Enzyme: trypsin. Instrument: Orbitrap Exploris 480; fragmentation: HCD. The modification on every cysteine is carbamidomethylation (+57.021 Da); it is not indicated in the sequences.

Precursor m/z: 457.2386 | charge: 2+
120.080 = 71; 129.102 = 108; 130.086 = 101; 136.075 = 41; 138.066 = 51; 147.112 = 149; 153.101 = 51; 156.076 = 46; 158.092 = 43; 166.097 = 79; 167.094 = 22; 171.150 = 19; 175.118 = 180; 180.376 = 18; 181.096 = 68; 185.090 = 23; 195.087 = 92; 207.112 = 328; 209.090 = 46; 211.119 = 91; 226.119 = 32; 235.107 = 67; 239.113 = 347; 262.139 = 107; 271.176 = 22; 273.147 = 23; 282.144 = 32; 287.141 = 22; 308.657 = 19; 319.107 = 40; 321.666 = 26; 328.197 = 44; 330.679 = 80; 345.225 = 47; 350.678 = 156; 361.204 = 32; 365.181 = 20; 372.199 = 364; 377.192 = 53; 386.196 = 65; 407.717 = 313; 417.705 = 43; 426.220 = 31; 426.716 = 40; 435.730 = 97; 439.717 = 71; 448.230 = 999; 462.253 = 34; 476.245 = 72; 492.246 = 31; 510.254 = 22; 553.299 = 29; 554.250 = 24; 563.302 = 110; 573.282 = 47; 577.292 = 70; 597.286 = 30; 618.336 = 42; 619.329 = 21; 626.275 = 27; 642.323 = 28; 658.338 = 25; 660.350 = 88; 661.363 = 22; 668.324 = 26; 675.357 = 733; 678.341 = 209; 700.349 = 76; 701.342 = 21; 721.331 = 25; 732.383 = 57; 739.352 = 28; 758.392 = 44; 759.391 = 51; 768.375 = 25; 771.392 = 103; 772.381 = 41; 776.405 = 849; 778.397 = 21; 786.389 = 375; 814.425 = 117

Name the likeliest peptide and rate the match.
HTGCIGLR (confidence 0.99)

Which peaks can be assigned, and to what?
448.23 is prec-18^2+, 776.41 is y7, 675.36 is y6, 239.11 is b2, 175.12 is y1, 211.12 is a2, 345.23 is y3, 758.39 is y7-18, 328.20 is y3-17, 158.09 is y1-17, 618.34 is y5, 319.11 is int TGC, 739.35 is b7, 626.28 is b6, 271.18 is y2-17

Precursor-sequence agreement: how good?
The theoretical value, m/z 457.2373, yields a relative error of +2.9 ppm.

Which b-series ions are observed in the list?
b2, b6 and b7.

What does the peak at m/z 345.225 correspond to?
The annotation at m/z 345.225 is y3, which stands for the last 3 residues (GLR), charge 1+.

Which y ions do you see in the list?
y1, y3, y5, y6 and y7.